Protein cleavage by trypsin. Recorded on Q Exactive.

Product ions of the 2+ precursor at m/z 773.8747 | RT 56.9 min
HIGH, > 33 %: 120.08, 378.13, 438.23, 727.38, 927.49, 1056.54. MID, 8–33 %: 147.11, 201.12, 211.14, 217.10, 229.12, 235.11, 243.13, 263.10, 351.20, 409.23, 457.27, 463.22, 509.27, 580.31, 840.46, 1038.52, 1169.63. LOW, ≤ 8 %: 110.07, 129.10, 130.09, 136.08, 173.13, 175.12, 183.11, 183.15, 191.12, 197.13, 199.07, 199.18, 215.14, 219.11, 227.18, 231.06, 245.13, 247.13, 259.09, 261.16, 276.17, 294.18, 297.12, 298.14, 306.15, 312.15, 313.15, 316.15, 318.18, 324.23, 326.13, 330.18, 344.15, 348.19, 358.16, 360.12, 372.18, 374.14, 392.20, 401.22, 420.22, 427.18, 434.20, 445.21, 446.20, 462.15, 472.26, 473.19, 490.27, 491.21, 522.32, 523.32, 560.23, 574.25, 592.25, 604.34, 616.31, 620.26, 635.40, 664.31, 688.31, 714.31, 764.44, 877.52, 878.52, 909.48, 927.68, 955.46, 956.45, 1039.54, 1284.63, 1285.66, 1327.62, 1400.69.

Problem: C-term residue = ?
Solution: Lysine (K)

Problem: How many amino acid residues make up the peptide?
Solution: The peptide has 14 residues.

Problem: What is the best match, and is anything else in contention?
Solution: FSDLEDLFAASGFK
Probability correct: 95%
Close rivals: -

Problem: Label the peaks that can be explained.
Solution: 147.11: y(1)+ +K | 294.18: y(2)+ +F | 351.20: y(3)+ +G | 438.23: y(4)+ +S | 509.27: y(5)+ +A | 580.31: y(6)+ +A | 727.38: y(7)+ +F | 840.46: y(8)+ +L | 235.11: b(2)+ +FS | 463.22: b(4)+ +DL | 592.25: b(5)+ +E | 129.10: y(1)-H2O+ | 130.09: y(1)-NH3+ | 276.17: y(2)-H2O+ | 420.22: y(4)-H2O+ | 217.10: b(2)-H2O+ | 445.21: b(4)-H2O+ | 574.25: b(5)-H2O+ | 298.14: internal SDL-H2O | 316.15: internal SDL | 358.16: internal DLE | 473.19: internal DLED | 120.08: imm(F)

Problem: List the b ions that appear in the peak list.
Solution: b2, b4 and b5.

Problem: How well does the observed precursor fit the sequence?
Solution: Calc. m/z 773.8748, error -0.2 ppm.

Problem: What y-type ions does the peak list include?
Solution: y1, y2, y3, y4, y5, y6, y7 and y8.

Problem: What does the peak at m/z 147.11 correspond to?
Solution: You are looking at y(1)+ at m/z 147.11, which corresponds to the last residue (K), charge 1+.